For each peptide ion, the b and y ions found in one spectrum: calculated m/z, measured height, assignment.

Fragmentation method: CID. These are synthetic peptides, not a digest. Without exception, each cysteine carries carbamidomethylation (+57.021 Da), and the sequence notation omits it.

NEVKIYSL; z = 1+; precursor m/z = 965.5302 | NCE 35
343.161(35) <b3>
471.256(14) <b4>
584.340(89) <b5>
623.376(26) <y5>
722.445(32) <y6>
747.404(100) <b6>
834.436(52) <b7>
851.487(2) <y7>

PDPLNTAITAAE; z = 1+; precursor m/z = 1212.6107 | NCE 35
423.224(5) <b4>
504.266(2) <y5>
537.267(12) <b5>
575.304(3) <y6>
638.314(14) <b6>
676.351(5) <y7>
709.352(23) <b7>
790.394(2) <y8>
822.436(63) <b8>
923.483(38) <b9>
994.520(80) <b10>
1000.531(45) <y10>
1065.557(100) <b11>

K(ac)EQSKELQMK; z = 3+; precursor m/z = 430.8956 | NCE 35
147.113(24) <y1>
203.610(1) <y3²⁺>
214.611(3) <b3²⁺>
258.127(41) <b4²⁺>
260.152(10) <y4²⁺>
278.153(29) <y2>
300.155(51) <b2>
322.174(7) <b5²⁺>
324.673(4) <y5²⁺>
386.695(48) <b6²⁺>
388.720(40) <y6²⁺>
406.212(29) <y3>
443.237(14) <b7²⁺>
496.266(77) <y8²⁺>
507.267(28) <b8²⁺>
515.246(36) <b4>
519.296(77) <y4>
560.787(99) <y9²⁺>
572.787(27) <b9²⁺>
643.341(12) <b5>
648.339(100) <y5>
772.384(16) <b6>
863.466(3) <y7>
885.468(7) <b7>
1013.526(9) <b8>

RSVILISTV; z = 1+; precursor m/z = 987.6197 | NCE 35
343.209(4) <b3>
456.293(11) <b4>
569.377(23) <b5>
682.461(22) <b6>
744.487(2) <y7>
769.493(42) <b7>
870.541(100) <b8>

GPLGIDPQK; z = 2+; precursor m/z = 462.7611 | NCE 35
147.113(3) <y1>
155.081(15) <b2>
268.166(18) <b3>
275.171(3) <y2>
325.187(11) <b4>
372.224(56) <y3>
385.724(13) <y7²⁺>
434.250(9) <y8²⁺>
438.271(31) <b5>
487.251(42) <y4>
553.298(40) <b6>
600.335(25) <y5>
650.351(15) <b7>
657.357(100) <y6>
770.441(26) <y7>
778.409(12) <b8>

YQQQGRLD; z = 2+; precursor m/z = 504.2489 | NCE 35
247.129(9) <y2>
292.129(61) <b2>
358.688(5) <y6²⁺>
381.188(8) <b6²⁺>
403.230(10) <y3>
420.188(17) <b3>
422.717(9) <y7²⁺>
437.730(30) <b7²⁺>
460.251(35) <y4>
548.246(10) <b4>
588.310(34) <y5>
605.268(3) <b5>
716.369(100) <y6>
761.369(17) <b6>
844.427(2) <y7>

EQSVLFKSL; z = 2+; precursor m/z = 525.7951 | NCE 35
219.134(14) <y2>
258.108(6) <b2>
345.140(3) <b3>
347.229(60) <y3>
397.245(6) <y7²⁺>
416.732(4) <b7²⁺>
444.209(3) <b4>
460.248(100) <b8²⁺>
461.274(25) <y8²⁺>
494.297(75) <y4>
557.293(4) <b5>
607.381(72) <y5>
704.361(4) <b6>
706.450(7) <y6>
793.482(24) <y7>
832.456(6) <b7>
919.488(14) <b8>

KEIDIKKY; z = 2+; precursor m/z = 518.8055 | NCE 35
182.081(4) <y1>
243.632(4) <b4²⁺>
258.145(6) <b2>
310.176(33) <y2>
371.229(10) <b3>
390.237(10) <y6²⁺>
428.269(100) <b7²⁺>
438.271(17) <y3>
454.758(10) <y7²⁺>
486.256(38) <b4>
551.355(25) <y4>
599.340(21) <b5>
666.382(10) <y5>
727.435(50) <b6>
779.466(25) <y6>
855.530(4) <b7>
908.509(27) <y7>

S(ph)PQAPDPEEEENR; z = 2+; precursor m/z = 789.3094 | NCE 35
265.058(1) <b2>
289.162(2) <y2>
393.117(23) <b3>
418.204(3) <y3>
464.154(30) <b4>
547.247(6) <y4>
557.736(4) <y9²⁺>
593.255(8) <y10²⁺>
657.284(7) <y11²⁺>
676.290(14) <y5>
705.810(5) <y12²⁺>
902.329(36) <b8>
1017.412(2) <y8>
1031.372(1) <b9>
1114.465(100) <y9>
1185.502(28) <y10>
1403.500(1) <b12>

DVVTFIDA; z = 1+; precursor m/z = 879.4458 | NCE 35
318.166(2) <y3>
415.219(4) <b4>
465.234(5) <y4>
562.287(23) <b5>
566.282(17) <y5>
665.350(8) <y6>
675.371(100) <b6>
790.398(37) <b7>

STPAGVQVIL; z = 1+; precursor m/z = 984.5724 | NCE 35
472.313(8) <y4>
513.267(4) <b6>
571.381(2) <y5>
641.325(8) <b7>
740.394(66) <b8>
796.493(100) <y8>
853.478(63) <b9>

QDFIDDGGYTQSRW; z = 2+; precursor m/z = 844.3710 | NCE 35
244.093(3) <b2>
361.198(7) <y2>
391.161(22) <b3>
448.230(24) <y3>
449.214(4) <y7²⁺>
504.245(12) <b4>
535.239(1) <y9²⁺>
576.289(16) <y4>
592.752(2) <y10²⁺>
619.272(11) <b5>
649.294(13) <y11²⁺>
677.337(42) <y5>
722.828(19) <y12²⁺>
734.299(19) <b6>
742.326(48) <b13²⁺>
780.342(11) <y13²⁺>
791.321(9) <b7>
897.421(13) <y7>
954.443(47) <y8>
1011.405(5) <b9>
1069.470(28) <y9>
1112.453(2) <b10>
1184.497(100) <y10>
1240.512(8) <b11>
1297.581(17) <y11>
1327.544(2) <b12>
1444.649(9) <y12>
1483.645(3) <b13>

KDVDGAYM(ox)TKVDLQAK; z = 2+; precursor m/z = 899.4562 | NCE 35
343.198(3) <b3>
346.208(2) <y3>
448.695(2) <b8²⁺>
451.769(3) <y8²⁺>
458.225(2) <b4>
459.293(2) <y4>
499.218(4) <b9²⁺>
515.246(15) <b5>
525.287(7) <y9²⁺>
563.266(2) <b10²⁺>
574.320(2) <y5>
586.283(7) <b6>
612.800(4) <b11²⁺>
642.337(24) <y11²⁺>
670.314(6) <b12²⁺>
670.848(4) <y12²⁺>
673.388(7) <y6>
728.361(38) <y13²⁺>
749.346(12) <b7>
777.895(2) <y14²⁺>
790.885(12) <b14²⁺>
801.483(13) <y7>
826.403(8) <b15²⁺>
835.409(24) <y15²⁺>
902.531(2) <y8>
997.430(3) <b9>
1049.566(2) <y9>
1125.525(3) <b10>
1212.629(4) <y10>
1224.593(3) <b11>
1283.666(100) <y11>
1339.620(2) <b12>
1340.688(3) <y12>
1455.715(1) <y13>
1554.783(2) <y14>
1580.762(2) <b14>
1651.800(3) <b15>
1669.810(1) <y15>